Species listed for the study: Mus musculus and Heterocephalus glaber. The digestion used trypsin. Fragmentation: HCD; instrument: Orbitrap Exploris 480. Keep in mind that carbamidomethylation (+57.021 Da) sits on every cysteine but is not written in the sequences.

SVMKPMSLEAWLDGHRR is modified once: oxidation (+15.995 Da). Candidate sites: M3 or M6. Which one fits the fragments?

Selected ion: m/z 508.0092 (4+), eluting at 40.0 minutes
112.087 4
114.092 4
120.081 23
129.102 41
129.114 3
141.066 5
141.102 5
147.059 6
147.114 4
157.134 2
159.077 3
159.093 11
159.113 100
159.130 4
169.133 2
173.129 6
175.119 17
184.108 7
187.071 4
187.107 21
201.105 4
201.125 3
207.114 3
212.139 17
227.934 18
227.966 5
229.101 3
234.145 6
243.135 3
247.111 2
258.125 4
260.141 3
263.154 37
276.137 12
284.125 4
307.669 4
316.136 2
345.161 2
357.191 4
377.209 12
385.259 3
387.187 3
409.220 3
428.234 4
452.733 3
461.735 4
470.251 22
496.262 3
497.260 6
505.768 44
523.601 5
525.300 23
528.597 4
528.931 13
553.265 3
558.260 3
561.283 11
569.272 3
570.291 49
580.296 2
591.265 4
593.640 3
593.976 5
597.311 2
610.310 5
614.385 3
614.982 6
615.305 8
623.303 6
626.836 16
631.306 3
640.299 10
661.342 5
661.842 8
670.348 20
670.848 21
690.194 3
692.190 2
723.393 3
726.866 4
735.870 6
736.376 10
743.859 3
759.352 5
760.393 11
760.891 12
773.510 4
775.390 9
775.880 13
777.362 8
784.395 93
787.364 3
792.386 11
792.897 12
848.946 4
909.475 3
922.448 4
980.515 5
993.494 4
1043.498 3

Localized to M3: SVM[Oxidation]KPMSLEAWLDGHRR. Looking at y(12)++ at 735.870 and y(13)++ at 784.395, the match is with M3, not with M6.

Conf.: 95%
Interpreted peaks: 112.087 (imm(R-NH3)); 129.114 (imm(R)); 159.093 (imm(W)); 159.113 (a(2)); 173.129 (internal SL-CO); 175.119 (y(1)); 187.107 (b(2)); 201.105 (internal PM-CO); 201.125 (internal SL); 229.101 (internal PM); 243.135 (internal LE); 247.111 (internal VM[Oxidation]); 258.125 (internal AW); 263.154 (y(4)++); 276.137 (internal M[Oxidation]K); 316.136 (b(3)-H2O); 377.209 (y(6)++); 461.735 (y(7)-NH3++); 470.251 (y(7)++); 497.260 (y(8)-NH3++); 505.768 (y(8)++); 525.300 (y(4)); 558.260 (internal PMSLE); 561.283 (y(9)-H2O++); 570.291 (y(9)++); 614.982 (y(15)+++); 623.303 (y(5)-NH3); 626.836 (y(10)++); 661.342 (y(11)-H2O++); 661.842 (y(11)-NH3++); 670.348 (y(11)++); 670.848 (y(11)++ iso1); 726.866 (y(12)-H2O++); 735.870 (y(12)++); 736.376 (y(6)-NH3); 743.859 (b(13)-H2O++); 759.352 (b(7)-H2O); 775.390 (y(13)-H2O++); 775.880 (y(13)-NH3++); 777.362 (b(7)); 784.395 (y(13)++); 993.494 (y(8)-NH3)